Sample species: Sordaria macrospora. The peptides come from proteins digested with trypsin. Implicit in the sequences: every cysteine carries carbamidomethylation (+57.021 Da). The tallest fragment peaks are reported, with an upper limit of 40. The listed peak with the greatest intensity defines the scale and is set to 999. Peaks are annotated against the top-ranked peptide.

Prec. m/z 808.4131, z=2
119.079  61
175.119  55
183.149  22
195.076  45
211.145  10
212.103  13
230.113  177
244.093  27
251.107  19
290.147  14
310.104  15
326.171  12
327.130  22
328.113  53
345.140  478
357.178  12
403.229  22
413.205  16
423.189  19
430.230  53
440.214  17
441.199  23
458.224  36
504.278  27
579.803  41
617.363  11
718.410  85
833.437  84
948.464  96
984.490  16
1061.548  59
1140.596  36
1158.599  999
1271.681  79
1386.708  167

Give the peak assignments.
175.12 y1
290.15 y2
403.23 y3
504.28 y4
617.36 y5
718.41 y6
833.44 y7
948.46 y8
1061.55 y9
1158.60 y10
579.80 y10++
1271.68 y11
1386.71 y12
230.11 b2
345.14 b3
458.22 b4
1140.60 y10-H2O
212.10 b2-H2O
327.13 b3-H2O
328.11 b3-NH3
440.21 b4-H2O
441.20 b4-NH3
430.23 a4
183.15 int LP-CO
211.15 int LP
244.09 int QD
326.17 int DLP
357.18 int QDL

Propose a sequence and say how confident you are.
TQDLPIDDTLTLDR
Confidence in the match: 0.99